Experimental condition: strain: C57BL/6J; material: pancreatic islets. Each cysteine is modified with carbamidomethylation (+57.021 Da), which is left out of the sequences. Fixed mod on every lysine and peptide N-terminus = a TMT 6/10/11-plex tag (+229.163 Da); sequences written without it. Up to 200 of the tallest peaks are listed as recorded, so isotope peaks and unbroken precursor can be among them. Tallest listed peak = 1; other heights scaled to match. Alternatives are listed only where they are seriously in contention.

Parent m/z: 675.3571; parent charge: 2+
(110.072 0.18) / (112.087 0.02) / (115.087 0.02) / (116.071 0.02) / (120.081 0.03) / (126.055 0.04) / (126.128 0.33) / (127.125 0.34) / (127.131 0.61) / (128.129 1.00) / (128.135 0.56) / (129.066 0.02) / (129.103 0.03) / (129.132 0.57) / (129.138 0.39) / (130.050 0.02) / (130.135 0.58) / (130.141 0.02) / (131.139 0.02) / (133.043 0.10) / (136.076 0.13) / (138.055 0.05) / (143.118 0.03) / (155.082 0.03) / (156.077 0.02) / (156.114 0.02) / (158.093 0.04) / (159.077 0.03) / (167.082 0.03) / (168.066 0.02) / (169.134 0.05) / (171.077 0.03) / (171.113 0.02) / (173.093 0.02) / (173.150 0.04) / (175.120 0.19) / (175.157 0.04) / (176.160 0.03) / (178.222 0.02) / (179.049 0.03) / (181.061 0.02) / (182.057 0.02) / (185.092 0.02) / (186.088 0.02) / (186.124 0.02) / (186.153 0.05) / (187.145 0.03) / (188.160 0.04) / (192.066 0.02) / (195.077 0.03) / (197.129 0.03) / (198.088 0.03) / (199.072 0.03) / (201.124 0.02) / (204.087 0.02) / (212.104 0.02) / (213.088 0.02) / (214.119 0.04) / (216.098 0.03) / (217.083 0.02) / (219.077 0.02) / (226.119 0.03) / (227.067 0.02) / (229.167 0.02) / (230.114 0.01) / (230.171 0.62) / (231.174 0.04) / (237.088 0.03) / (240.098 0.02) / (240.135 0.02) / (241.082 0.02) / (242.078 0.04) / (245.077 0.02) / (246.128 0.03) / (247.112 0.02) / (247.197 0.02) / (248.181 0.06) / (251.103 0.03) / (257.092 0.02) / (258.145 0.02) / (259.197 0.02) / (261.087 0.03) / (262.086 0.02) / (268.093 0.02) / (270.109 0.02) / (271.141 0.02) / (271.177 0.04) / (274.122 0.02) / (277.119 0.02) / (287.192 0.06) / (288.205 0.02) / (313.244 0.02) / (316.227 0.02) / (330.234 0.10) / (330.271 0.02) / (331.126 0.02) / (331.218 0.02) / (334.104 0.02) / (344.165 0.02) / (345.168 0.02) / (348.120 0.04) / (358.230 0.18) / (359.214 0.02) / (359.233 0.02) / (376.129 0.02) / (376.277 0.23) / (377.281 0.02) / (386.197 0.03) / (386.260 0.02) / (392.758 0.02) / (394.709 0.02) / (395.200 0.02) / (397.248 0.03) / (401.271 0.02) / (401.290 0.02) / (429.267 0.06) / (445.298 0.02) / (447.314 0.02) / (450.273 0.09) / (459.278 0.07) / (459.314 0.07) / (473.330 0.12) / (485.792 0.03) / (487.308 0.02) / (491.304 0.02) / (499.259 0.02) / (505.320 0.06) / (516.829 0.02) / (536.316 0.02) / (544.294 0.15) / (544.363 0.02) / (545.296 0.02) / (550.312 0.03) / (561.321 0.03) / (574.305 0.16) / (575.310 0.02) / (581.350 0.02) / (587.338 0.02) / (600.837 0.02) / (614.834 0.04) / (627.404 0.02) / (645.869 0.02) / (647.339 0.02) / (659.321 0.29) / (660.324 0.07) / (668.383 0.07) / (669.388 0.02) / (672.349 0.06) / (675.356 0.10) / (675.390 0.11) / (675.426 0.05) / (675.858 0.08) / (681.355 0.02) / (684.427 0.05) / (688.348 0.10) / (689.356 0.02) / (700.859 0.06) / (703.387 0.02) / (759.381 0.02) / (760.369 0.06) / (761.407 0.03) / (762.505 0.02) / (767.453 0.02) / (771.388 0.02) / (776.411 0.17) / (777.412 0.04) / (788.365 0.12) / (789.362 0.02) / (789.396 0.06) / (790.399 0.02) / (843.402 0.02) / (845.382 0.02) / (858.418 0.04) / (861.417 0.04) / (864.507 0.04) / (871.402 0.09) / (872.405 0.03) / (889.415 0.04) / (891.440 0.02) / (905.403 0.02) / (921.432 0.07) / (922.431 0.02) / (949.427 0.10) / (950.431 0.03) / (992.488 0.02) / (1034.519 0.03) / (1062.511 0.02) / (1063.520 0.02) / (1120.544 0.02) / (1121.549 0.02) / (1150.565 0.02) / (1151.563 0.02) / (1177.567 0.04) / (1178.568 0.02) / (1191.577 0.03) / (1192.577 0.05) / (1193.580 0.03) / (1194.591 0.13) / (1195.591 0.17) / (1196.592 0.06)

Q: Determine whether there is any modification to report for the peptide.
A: Yes. Mods: deamidation on N4.

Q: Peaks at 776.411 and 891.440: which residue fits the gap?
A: The gap equals 115.029 and corresponds to asparagine (N) with deamidation, which has a residue mass of 115.027.

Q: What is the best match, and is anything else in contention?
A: GATN(+0.98)NTCIIR
Probability: 99%
Not ruled out: none

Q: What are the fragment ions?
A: 175.120 is y1 +R; 288.205 is y2 +I; 401.290 is y3 +I; 561.321 is y4 +C; 776.411 is y6 +NT; 891.440 is y7 +N(+0.98); 992.488 is y8 +T; 1063.520 is y9 +A; 287.192 is b1 +G; 358.230 is b2 +A; 459.278 is b3 +T; 574.305 is b4 +N(+0.98); 688.348 is b5 +N; 789.396 is b6 +T; 949.427 is b7 +C; 1062.511 is b8 +I; 158.093 is y1-17; 271.177 is y2-17; 544.294 is y4-17; 759.381 is y6-17; 771.388 is b6-18; 259.197 is a1; 330.234 is a2; 761.407 is a6; 921.432 is a7; 1034.519 is a8; 675.356 is prec^2; 331.126 is int TN(+0.98)N; 376.129 is int NTC; 112.087 is imm. R-17; 133.043 is imm. C(cam); 230.171 is tag ion; 126.128 is tag reporter; 127.125 is tag reporter; 127.131 is tag reporter; 128.129 is tag reporter; 128.135 is tag reporter; 129.132 is tag reporter; 129.138 is tag reporter; 130.135 is tag reporter; 130.141 is tag reporter; 131.139 is tag reporter; 231.174 is tag ion isotope; 359.233 is b2 isotope; 545.296 is y4-17 isotope; 575.310 is b4 isotope; 675.858 is prec^2 isotope; 689.356 is b5 isotope; 777.412 is y6 isotope; 790.399 is b6 isotope; 922.431 is a7 isotope; 950.431 is b7 isotope

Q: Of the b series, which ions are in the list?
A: b1, b2, b3, b4, b5, b6, b7 and b8.

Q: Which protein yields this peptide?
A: Nuclear pore membrane glycoprotein 210 (Nup210, Q9QY81), residues 1438 to 1447.